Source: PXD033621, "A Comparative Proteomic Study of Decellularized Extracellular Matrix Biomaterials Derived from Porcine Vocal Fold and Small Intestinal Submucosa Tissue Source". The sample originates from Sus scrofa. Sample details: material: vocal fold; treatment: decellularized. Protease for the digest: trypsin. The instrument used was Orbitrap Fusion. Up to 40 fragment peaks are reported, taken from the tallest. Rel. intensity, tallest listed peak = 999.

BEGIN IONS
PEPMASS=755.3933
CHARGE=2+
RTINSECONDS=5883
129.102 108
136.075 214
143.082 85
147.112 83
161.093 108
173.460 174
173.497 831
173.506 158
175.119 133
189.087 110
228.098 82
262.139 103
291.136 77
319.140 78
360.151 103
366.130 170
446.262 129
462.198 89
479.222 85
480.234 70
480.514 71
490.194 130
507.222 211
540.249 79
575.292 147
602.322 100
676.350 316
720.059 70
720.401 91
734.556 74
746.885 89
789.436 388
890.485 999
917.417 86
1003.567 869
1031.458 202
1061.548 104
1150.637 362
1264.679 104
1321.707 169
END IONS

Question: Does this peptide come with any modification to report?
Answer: No, nothing to report.

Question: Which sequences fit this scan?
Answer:
- STGNFLTLTEALDK, 99%

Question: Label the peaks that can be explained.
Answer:
y1-H2O 129.10
y1 147.11
a2 161.09
b2 189.09
b3-H2O 228.10
y2 262.14
GNF internal 319.14
b4 360.15
y4 446.26
a5 479.22
b5-NH3 490.19
b5 507.22
y6 676.35
parent-NH3++ 746.89
y7 789.44
y8 890.49
y9 1003.57
y10 1150.64
y11 1264.68
y12 1321.71

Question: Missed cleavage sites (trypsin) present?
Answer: No missed sites.

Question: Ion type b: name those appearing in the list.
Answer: b2, b4 and b5.

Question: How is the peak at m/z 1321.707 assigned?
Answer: The ion at m/z 1321.707 is y12, corresponding to the last 12 residues (GNFLTLTEALDK), charge 1+.

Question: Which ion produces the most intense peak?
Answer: For m/z 890.485, the assignment is y8: the last 8 residues (TLTEALDK), charge 1+.